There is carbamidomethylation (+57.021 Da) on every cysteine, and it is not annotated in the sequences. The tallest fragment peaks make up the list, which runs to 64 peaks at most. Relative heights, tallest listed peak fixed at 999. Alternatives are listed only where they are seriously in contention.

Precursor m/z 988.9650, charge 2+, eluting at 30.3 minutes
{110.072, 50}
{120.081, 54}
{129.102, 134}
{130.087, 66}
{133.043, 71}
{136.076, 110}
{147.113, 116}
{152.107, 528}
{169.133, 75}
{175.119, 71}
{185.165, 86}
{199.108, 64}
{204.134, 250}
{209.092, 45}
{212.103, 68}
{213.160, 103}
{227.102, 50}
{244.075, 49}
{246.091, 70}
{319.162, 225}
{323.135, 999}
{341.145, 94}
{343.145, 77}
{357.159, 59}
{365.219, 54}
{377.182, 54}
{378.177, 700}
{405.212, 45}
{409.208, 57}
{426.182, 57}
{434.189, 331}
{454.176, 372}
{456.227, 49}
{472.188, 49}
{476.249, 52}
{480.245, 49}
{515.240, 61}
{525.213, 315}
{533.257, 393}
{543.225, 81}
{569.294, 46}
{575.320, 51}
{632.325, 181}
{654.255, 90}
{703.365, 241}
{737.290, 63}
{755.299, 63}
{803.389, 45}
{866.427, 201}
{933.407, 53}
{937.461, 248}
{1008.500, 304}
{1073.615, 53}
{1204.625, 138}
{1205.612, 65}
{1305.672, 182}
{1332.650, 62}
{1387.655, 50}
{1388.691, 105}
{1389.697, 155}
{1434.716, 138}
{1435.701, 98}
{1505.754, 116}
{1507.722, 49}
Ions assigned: y_1 +K at 147.113, y_2 +G at 204.134, y_3 +D at 319.162, y_4 +D at 434.189, y_5 +V at 533.257, y_6 +V at 632.325, y_7 +A at 703.365, y_8 +Y at 866.427, y_9 +A at 937.461, y_10 +A at 1008.500, y_11 +K(+68.03) at 1204.625, y_12 +T at 1305.672, y_13 +E at 1434.716, y_14 +A at 1505.754, b_2 +EP at 227.102, b_3 +N at 341.145, b_4 +M at 472.188, b_5 +A at 543.225, y_1-H2O at 129.102, y_1-NH3 at 130.087, b_2-H2O at 209.092, b_3-H2O at 323.135, b_4-H2O at 454.176, b_5-H2O at 525.213, b_6-H2O at 654.255, b_7-H2O at 755.299, a_2 at 199.108, PN internal at 212.103, NM internal at 246.091, PNM internal at 343.145, AAYA internal at 377.182, AYAV internal at 405.212, immonium Y at 136.076
Possible identities: {"EPNMAETK(+68.03)AAYAVVDDGK": "very strong, 99%"}
Mods: crotonylation on K8
Bond coverage: 16 of 17
From protein: NADP-dependent malic enzyme (maeB, P76558)
Organism: Escherichia coli
Precursor neutral mass: 1975.915 Da

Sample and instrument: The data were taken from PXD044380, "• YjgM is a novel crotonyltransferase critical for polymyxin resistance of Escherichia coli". The analysed material came from Escherichia coli. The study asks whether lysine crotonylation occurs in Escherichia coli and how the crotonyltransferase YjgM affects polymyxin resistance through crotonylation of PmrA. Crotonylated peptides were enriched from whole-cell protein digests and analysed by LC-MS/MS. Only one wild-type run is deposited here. Whole-cell protein digested with trypsin; crotonyl-lysine peptides enriched with anti-crotonyl resin; nanoLC on a 15 cm C18 column with a 40 min gradient; NSI Q Exactive Plus MS/MS. The sample: material: whole-cell protein; genotype: wild type; extract: crotonyl-lysine peptide enrichment. Proteolysis: trypsin. MS2 fragmentation method: HCD.